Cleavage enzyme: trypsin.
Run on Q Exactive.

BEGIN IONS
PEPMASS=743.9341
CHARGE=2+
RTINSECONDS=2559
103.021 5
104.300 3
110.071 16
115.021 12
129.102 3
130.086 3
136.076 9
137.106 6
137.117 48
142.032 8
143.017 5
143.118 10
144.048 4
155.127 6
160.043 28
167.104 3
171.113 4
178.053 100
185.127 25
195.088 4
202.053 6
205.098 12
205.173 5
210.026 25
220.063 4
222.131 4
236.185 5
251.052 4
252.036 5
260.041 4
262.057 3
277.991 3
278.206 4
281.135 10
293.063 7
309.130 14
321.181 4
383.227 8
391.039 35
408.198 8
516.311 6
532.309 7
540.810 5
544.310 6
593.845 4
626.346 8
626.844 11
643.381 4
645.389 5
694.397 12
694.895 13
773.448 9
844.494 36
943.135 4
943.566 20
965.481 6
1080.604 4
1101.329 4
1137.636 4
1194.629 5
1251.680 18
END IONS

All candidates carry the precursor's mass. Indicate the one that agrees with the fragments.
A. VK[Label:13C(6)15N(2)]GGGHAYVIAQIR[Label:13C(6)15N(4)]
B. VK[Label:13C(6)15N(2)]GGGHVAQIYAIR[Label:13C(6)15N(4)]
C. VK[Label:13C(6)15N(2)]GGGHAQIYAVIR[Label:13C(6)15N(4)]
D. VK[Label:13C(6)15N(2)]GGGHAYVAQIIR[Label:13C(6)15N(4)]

Option: B; peptide: VK[Label:13C(6)15N(2)]GGGHVAQIYAIR[Label:13C(6)15N(4)].

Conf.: 99%
Fragment assignments: y7+ 844.494 | y1+ 185.127 | y8+ 943.566 | y12+ 1251.680 | immonium H 110.071 | GGGH internal 309.130 | y13++ 13C 694.895 | y13++ 694.397 | y12++ 13C 626.844 | immonium Y 136.076 | y6+ 773.448 | y12++ 626.346 | y4+ 532.309 | b6+ 544.310 | a6+ 516.311 | y5+ 645.389 | b2+ 236.185 | y9++ 540.810 | b7+ 643.381 | y9+ 1080.604 | y10+ 1137.636